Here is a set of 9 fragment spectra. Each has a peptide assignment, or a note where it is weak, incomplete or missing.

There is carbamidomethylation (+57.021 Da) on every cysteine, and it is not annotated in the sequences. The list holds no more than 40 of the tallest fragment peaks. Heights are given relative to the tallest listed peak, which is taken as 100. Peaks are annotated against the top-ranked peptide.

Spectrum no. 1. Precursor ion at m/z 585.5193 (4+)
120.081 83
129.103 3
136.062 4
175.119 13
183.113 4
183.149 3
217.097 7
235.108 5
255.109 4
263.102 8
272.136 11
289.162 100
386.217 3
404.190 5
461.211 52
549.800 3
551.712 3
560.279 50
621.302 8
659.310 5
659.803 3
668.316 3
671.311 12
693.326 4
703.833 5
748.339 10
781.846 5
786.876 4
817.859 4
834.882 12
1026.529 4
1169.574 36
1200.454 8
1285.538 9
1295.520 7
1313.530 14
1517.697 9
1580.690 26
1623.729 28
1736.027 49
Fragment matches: 175.119 -> y1 +R; 289.162 -> y2 +N; 404.190 -> y3 +D; 461.211 -> y4 +G; 560.279 -> y5 +V; 1026.529 -> y10; 263.102 -> b2 +FD; 1200.454 -> b10; 1313.530 -> b11 +L; 1580.690 -> b14 +PLG; 272.136 -> y2-NH3; 671.311 -> y6-NH3; 1295.520 -> b11-H2O; 235.108 -> a2; 1285.538 -> a11; 120.081 -> immonium F
Call: FDTDNQEIQALPLGAQVGDNR, carrying a calcium ion in place of two protons (+37.947 Da) at an undetermined site, probability 0.40; another sequence or form, probability 0.60

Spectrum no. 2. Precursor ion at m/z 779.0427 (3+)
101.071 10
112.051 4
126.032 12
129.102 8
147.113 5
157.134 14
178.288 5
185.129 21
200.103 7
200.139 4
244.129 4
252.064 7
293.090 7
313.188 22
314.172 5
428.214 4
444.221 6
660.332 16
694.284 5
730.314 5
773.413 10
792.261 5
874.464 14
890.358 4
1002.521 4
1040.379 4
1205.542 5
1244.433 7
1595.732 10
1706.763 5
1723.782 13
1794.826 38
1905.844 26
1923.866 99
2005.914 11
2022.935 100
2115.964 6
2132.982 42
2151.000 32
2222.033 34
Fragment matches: 147.113 -> y1 +K; 660.332 -> y5; 773.413 -> y6 +I; 874.464 -> y7 +T; 1002.521 -> y8 +Q; 1595.732 -> y13; 1723.782 -> y14 +Q; 1794.826 -> y15 +A; 1923.866 -> y16 +E; 2022.935 -> y17 +V; 2151.000 -> y18 +Q; 2222.033 -> y19 +A; 185.129 -> b2 +IA; 313.188 -> b3 +Q; 1205.542 -> b11; 129.102 -> y1-H2O; 1706.763 -> y14-NH3; 1905.844 -> y16-H2O; 2005.914 -> y17-NH3; 2132.982 -> y18-H2O; 157.134 -> a2; 200.103 -> internal AQ; 428.214 -> internal AQVE; 101.071 -> immonium Q
Call: IAQVEAQNEEAQQTIEQQQK with a sodium ion in place of a proton (+21.982 Da) (unlocalised), probability 0.90
From protein: Uncharacterized protein (A0A913WWE5)

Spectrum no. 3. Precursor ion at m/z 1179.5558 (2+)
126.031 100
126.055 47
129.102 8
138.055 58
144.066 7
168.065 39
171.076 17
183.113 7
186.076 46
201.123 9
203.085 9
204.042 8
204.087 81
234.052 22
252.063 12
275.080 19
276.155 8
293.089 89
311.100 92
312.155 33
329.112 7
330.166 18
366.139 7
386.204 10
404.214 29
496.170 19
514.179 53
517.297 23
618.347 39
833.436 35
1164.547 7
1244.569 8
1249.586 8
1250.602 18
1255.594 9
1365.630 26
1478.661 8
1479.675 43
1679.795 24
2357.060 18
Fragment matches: 276.155 -> y2 +EK; 404.214 -> y3 +Q; 517.297 -> y4 +L; 618.347 -> y5 +T; 833.436 -> y7 +SQ; 1250.602 -> y11; 1365.630 -> y12 +D; 1479.675 -> y13 +N; 1679.795 -> y15 +SL; 201.123 -> b2 +VT; 330.166 -> b3 +E; 129.102 -> y1-H2O; 386.204 -> y3-H2O; 183.113 -> b2-H2O; 312.155 -> b3-H2O; 1244.569 -> b12-CH4SO
Call: VTELSM[+15.9949]SLNDSN[+0.9840]NTSQTLQEK at M+2, probability 0.40; VTELSM[+15.9949]SLNDSNN[+0.9840]TSQTLQEK at M+2, probability 0.35; VTELSM[+15.9949]SLNDSNNTSQTLQEK at M+3, probability 0.10
The extra dalton could be deamidation or an isotope peak.
From protein: Rootletin-like coiled-coil domain-containing protein (A0A913X998)

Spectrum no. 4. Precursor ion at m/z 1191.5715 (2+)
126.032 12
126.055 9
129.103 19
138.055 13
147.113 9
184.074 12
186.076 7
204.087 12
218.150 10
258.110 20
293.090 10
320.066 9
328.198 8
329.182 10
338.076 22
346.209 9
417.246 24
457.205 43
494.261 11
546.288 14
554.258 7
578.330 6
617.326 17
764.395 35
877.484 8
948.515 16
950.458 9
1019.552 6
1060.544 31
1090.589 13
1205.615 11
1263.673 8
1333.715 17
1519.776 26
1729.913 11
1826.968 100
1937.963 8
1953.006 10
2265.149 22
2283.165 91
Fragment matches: 147.113 -> y1 +K; 218.150 -> y2 +A; 346.209 -> y3 +Q; 417.246 -> y4 +A; 546.288 -> y5 +E; 617.326 -> y6 +A; 764.395 -> y7 +F; 877.484 -> y8 +L; 948.515 -> y9 +A; 1019.552 -> y10 +A; 1090.589 -> y11 +A; 1205.615 -> y12 +D; 1333.715 -> y13 +K; 1519.776 -> y15 +AD; 1729.913 -> y17 +PI; 1826.968 -> y18 +P; 129.103 -> y1-H2O; 328.198 -> y3-H2O; 329.182 -> y3-NH3; 1953.006 -> y20-H3PO4; 457.205 -> b5-H3PO4; 554.258 -> b6-H3PO4; 950.458 -> b10-H3PO4; 1937.963 -> b20-H3PO4; 258.110 -> internal DAA; 494.261 -> internal PPIAD
Call: SDKGS[+79.9663]PPIADKDAAALFAEAQAK at M+1, probability 0.85; S[+79.9663]DKGSPPIADKDAAALFAEAQAK at M+1, probability 0.10
Too few site-determining ions to place the modification firmly.
Matched intensity: 64% | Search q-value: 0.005 | From protein: ILEI/PANDER domain-containing protein (A0A913XWV2)

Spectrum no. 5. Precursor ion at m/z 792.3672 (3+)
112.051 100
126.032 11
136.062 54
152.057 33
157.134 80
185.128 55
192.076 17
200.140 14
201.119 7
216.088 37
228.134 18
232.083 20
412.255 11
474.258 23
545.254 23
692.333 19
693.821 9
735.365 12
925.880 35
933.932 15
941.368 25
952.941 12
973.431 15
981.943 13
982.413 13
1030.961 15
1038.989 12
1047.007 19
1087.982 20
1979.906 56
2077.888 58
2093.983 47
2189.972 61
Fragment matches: no assignments
Call: no confident match

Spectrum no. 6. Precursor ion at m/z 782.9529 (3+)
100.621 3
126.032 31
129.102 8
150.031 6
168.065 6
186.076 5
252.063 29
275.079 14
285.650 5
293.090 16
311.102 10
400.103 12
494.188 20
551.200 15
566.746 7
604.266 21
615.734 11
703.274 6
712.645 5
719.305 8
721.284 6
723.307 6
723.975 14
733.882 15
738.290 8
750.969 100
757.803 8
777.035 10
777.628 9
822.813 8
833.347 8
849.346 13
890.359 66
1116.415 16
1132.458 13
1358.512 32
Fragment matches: 604.266 -> y5; 719.305 -> y6 +D; 833.347 -> y7 +N; 890.359 -> y8 +G; 1132.458 -> y10 +NQ; 849.346 -> y15(2+); 703.274 -> y18(3+) +SRS[+79.9663]; 551.200 -> b5-H3PO4; 494.188 -> b9-H3PO4(2+); 1116.415 -> b10-H3PO4; 615.734 -> b11-H3PO4(2+); 1358.512 -> b12-H3PO4; 822.813 -> b15-H3PO4(2+)
Call: S[+79.9663]ASRS[+79.9663]PSHDENQGNDGENER at M+1, probability 0.45; SAS[+79.9663]RS[+79.9663]PSHDENQGNDGENER at M+1, probability 0.40; another sequence or form, probability 0.15
Too few site-determining ions to place the modification firmly.
From protein: Serine/arginine-rich splicing factor 10 (A0A913XPA0)

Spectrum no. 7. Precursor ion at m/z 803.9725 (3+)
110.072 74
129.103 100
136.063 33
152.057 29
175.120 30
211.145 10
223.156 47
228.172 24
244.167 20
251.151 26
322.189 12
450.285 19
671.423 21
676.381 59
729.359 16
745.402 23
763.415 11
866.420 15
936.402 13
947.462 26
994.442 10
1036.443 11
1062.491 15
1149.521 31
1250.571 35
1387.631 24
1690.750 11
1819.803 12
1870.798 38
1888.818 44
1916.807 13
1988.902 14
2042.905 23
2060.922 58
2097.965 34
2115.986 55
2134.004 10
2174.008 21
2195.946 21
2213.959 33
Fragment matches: 175.120 -> y1 +R; 322.189 -> y2 +F; 450.285 -> y3 +K; 676.381 -> y5 +PE; 228.172 -> b2 +KV; 745.402 -> y6-H3PO4; 947.462 -> y8-H3PO4; 1062.491 -> y9-H3PO4; 1149.521 -> y10-H3PO4; 1250.571 -> y11-H3PO4; 1387.631 -> y12-H3PO4; 211.145 -> b2-NH3; 110.072 -> immonium H
Call: KVS[+79.9663]EAS[+79.9663]YHTSDSDS[+79.9663]PEKFR, probability 0.40; KVS[+79.9663]EAS[+79.9663]YHTSDS[+79.9663]DSPEKFR, probability 0.40; another sequence or form, probability 0.20
Too few site-determining ions to place the modification firmly.

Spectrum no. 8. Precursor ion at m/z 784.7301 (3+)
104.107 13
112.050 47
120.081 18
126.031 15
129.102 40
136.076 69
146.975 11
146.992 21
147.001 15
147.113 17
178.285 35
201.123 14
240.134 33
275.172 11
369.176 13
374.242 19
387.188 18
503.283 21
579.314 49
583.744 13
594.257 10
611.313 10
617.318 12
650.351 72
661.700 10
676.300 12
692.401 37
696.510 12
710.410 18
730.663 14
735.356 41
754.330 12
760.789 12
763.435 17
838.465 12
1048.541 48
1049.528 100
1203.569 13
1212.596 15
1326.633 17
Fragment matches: 147.113 -> y1 +K; 275.172 -> y2 +Q; 374.242 -> y3 +V; 503.283 -> y4 +E; 650.351 -> y5 +F; 763.435 -> y6 +L; 1049.528 -> y9 +GNN[+0.9840]; 1212.596 -> y10 +Y; 1326.633 -> y11 +N; 387.188 -> b3 +EKE; 710.410 -> b6 +PLL; 838.465 -> b7 +Q; 129.102 -> y1-H2O; 240.134 -> b2-H2O; 369.176 -> b3-H2O; 579.314 -> b5-H2O; 692.401 -> b6-H2O; 120.081 -> immonium F; 136.076 -> immonium Y
Call: EKEPLLQSTNYGNN[+0.9840]LFEVQK, probability 0.55; EKEPLLQSTNYGN[+0.9840]NLFEVQK, probability 0.40
Too few site-determining ions to place the modification firmly.

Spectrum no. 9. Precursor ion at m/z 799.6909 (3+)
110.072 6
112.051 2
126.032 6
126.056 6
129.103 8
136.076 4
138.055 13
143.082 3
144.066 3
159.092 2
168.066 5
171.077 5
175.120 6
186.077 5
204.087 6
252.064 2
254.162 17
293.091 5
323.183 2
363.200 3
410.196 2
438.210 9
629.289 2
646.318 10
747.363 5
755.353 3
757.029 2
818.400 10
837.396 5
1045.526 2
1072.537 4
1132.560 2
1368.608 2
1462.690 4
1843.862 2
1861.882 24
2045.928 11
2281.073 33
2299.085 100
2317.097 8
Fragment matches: 175.120 -> y1 +R; 363.200 -> y3 +ST; 646.318 -> y6 +PGE; 747.363 -> y7 +T; 818.400 -> y8 +A; 1045.526 -> y10 +NL; 1132.560 -> y11 +S; 1462.690 -> y14 +GSW; 1861.882 -> y17 +QRN[+0.9840]; 254.162 -> b2 +RP; 629.289 -> y6-NH3; 1843.862 -> y17-H2O; 2045.928 -> y19-H3PO4; 323.183 -> b3-H3PO4; 438.210 -> b4-H3PO4; 837.396 -> b7-H3PO4; 1368.608 -> b12-H3PO4; 159.092 -> immonium W
Call: RPS[+79.9663]DQRN[+0.9840]GSWSNLATPGESTR, probability 0.90
Matched intensity: 34% | From protein: Membrane-associated guanylate kinase, WW and PDZ domain-containing protein 2-like (A0A913XPW5)

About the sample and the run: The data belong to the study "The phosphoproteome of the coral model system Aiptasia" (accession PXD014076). The material is from Exaiptasia diaphana. Urea lysis, FASP trypsin/Lys-C digestion, high pH reversed-phase fractionation, TiO2 phosphopeptide enrichment, nanoLC on C18 with Q Exactive HF (DDA) or Orbitrap Fusion Lumos (DIA). Proteolysis: trypsin. Processing: isotope clusters collapsed and converted to charge 1; other peaks left as measured.